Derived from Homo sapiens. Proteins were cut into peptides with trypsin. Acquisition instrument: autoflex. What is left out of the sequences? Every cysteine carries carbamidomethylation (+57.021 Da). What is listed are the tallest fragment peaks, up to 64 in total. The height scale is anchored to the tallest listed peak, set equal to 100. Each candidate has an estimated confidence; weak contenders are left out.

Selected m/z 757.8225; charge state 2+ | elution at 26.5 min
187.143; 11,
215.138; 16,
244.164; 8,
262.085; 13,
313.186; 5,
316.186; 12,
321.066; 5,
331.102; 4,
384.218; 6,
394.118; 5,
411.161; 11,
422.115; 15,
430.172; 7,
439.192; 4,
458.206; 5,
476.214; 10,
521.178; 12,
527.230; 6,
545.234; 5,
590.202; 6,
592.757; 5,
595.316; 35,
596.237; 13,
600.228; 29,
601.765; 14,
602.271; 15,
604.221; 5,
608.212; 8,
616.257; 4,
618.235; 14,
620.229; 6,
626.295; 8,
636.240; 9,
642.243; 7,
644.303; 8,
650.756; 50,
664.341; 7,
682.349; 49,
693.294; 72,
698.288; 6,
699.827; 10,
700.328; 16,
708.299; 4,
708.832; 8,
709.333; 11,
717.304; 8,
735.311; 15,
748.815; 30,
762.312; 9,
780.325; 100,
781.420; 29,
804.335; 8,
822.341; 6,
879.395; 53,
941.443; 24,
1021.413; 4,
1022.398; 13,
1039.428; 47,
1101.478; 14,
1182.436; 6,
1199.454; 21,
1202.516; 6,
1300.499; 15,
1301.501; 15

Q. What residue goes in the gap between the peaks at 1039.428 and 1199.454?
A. A gap of 160.026 fits cysteine (C) with carbamidomethylation, residue mass 160.031.

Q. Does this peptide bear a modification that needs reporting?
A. Yes, the peptide is modified: phosphorylation on S11.

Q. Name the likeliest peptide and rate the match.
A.
1) TLTCCVSPNAS(+79.97)PK - firm, 99%

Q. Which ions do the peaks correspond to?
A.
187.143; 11 [a2],
215.138; 16 [b2],
244.164; 8 [y2],
262.085; 13 [internal-TC],
313.186; 5 [y3-H3PO4],
316.186; 12 [b3],
321.066; 5 [internal-CC],
331.102; 4 [unassigned],
384.218; 6 [y4-H3PO4],
394.118; 5 [unassigned],
411.161; 11 [y3],
422.115; 15 [internal-TCC],
430.172; 7 [unassigned],
439.192; 4 [unassigned],
458.206; 5 [b4-H2O],
476.214; 10 [b4],
521.178; 12 [unassigned],
527.230; 6 [unassigned],
545.234; 5 [unassigned],
590.202; 6 [unassigned],
592.757; 5 [unassigned],
595.316; 35 [y6-H3PO4],
596.237; 13 [y5],
600.228; 29 [y10++],
601.765; 14 [y11-H3PO4++],
602.271; 15 [y11-H3PO4++ 13C],
604.221; 5 [unassigned],
608.212; 8 [unassigned],
616.257; 4 [unassigned],
618.235; 14 [b5-H2O],
620.229; 6 [unassigned],
626.295; 8 [unassigned],
636.240; 9 [b5],
642.243; 7 [y11-NH3++],
644.303; 8 [unassigned],
650.756; 50 [y11++],
664.341; 7 [unassigned],
682.349; 49 [y7-H3PO4],
693.294; 72 [y6],
698.288; 6 [y12-H2O++],
699.827; 10 [unassigned],
700.328; 16 [unassigned],
708.299; 4 [unassigned],
708.832; 8 [precursor-H3PO4++],
709.333; 11 [precursor-H3PO4++ 13C],
717.304; 8 [b6-H2O],
735.311; 15 [b6],
748.815; 30 [precursor-H2O++],
762.312; 9 [y7-H2O],
780.325; 100 [y7],
781.420; 29 [y8-H3PO4],
804.335; 8 [b7-H2O],
822.341; 6 [b7],
879.395; 53 [y8],
941.443; 24 [y9-H3PO4],
1021.413; 4 [y9-H2O],
1022.398; 13 [y9-NH3],
1039.428; 47 [y9],
1101.478; 14 [y10-H3PO4],
1182.436; 6 [y10-NH3],
1199.454; 21 [y10],
1202.516; 6 [y11-H3PO4],
1300.499; 15 [y11],
1301.501; 15 [y11 13C]

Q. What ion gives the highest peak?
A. The ion at m/z 780.325 is y7, corresponding to the last 7 residues (SPNASPK), charge 1+.

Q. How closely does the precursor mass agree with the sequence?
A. The computed m/z is 757.8226; the error is therefore -0.1 ppm.